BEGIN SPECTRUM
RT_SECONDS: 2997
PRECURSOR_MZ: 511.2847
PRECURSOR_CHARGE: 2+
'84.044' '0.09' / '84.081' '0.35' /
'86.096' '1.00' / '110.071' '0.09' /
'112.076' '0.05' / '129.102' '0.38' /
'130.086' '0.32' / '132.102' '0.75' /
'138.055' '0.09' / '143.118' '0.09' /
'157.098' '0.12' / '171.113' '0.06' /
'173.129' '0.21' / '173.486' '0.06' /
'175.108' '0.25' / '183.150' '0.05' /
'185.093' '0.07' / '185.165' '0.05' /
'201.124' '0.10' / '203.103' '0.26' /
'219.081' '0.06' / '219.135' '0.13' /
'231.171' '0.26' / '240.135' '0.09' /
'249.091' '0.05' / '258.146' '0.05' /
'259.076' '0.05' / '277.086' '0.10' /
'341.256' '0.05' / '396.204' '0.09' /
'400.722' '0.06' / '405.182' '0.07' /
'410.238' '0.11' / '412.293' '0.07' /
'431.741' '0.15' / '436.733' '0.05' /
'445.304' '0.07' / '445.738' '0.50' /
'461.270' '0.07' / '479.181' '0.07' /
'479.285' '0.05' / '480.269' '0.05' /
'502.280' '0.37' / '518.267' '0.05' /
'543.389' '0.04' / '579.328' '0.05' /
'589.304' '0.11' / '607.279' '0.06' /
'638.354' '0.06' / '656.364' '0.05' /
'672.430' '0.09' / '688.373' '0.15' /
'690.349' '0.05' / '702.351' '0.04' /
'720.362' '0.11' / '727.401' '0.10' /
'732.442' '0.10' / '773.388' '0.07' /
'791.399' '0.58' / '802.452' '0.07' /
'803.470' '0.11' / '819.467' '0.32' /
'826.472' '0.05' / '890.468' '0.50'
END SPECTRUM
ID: TTM[+15.9949]EKLAVL - high, 99%
Elemental formula: C44H80N10O15S; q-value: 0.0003; Taxon: Homo sapiens; Order not fixed by the main ion series: none
Explained peaks: {"y1": 132.10, "y2": 231.17, "y5": 543.39, "y6": 672.43, "y7": 819.47, "y7++": 410.24, "b2": 203.10, "b4": 479.18, "b5": 607.28, "b6": 720.36, "b7": 791.40, "b7++": 396.20, "b8": 890.47, "b8++": 445.74, "b2-H2O": 185.09, "b6-CH4SO": 656.36, "b6-H2O": 702.35, "b7-CH4SO": 727.40, "b7-H2O": 773.39, "b8-CH4SO": 826.47, "b8-H2O++": 436.73, "a2": 175.11, "p-CH4SO++": 479.29, "p-H2O++": 502.28, "int AV-CO": 143.12, "int AV": 171.11, "int EK-H2O": 240.14, "int TM[+15.9949]": 249.09, "int EK": 258.15, "int M[+15.9949]E-H2O": 259.08, "int M[+15.9949]E": 277.09, "int M[+15.9949]EK": 405.18, "int KLAV": 412.29, "int M[+15.9949]EKL": 518.27, "immonium E-H2O": 84.04, "immonium K-NH3": 84.08, "immonium L/I": 86.10}

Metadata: The sample was prepared from Homo sapiens. Experimental condition: run type: fraction series; strain: SK-N-MC expressing HLA-A*02:01; material: cells; health: Ewing sarcoma; treatment: interferon gamma; dose: 100 IU/mL; time: 24 h; extract: HLA class I peptides (bb7.2 immunoprecipitation); fraction: 2. Digestion enzyme: none used. Instrument: Orbitrap Fusion (fragmentation by HCD).